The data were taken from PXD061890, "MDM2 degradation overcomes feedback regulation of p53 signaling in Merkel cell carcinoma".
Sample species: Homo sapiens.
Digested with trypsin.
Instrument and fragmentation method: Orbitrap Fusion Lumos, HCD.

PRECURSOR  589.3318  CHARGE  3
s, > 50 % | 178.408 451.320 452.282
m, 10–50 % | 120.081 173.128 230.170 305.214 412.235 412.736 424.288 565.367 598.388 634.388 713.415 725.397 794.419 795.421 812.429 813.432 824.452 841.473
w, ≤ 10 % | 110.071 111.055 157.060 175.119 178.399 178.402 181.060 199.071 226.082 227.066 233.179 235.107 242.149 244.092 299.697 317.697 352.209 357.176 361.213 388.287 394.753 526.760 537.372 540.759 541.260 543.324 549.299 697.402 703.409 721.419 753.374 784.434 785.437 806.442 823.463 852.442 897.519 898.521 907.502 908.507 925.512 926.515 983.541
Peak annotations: 120.081 imm(F), 242.149 internal-IQ, 244.092 internal-QD, 299.697 y(2)(2+), 305.214 tag ion, 357.176 internal-IQD, 412.235 y(4)-H2O(2+), 424.288 a(1), 451.320 y(1), 452.282 b(1), 537.372 a(2), 565.367 b(2), 598.388 y(2), 697.402 a(3), 713.415 y(3), 725.397 b(3), 784.434 a(4), 785.437 a(4) M+1, 794.419 b(4)-H2O, 812.429 b(4), 823.463 y(4)-H2O, 824.452 y(4)-NH3, 841.473 y(4), 897.519 a(5), 907.502 b(5)-H2O, 925.512 b(5)
Possible peptides:
* [TMTpro]-FIC[Carbamidomethyl]SIQDFK[TMTpro] (0.99)
Modifications: a TMTpro tag on the N-terminus, carbamidomethylation on C3 and a TMTpro tag on K9
Calculated mass: 1764.9730 Da
Precursor error: +0.3 ppm
Bonds covered: 8 of 8
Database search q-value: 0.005
Protein's organism: Homo sapiens
Specificity: one end was not made by the enzyme
Stretches of unproven order: none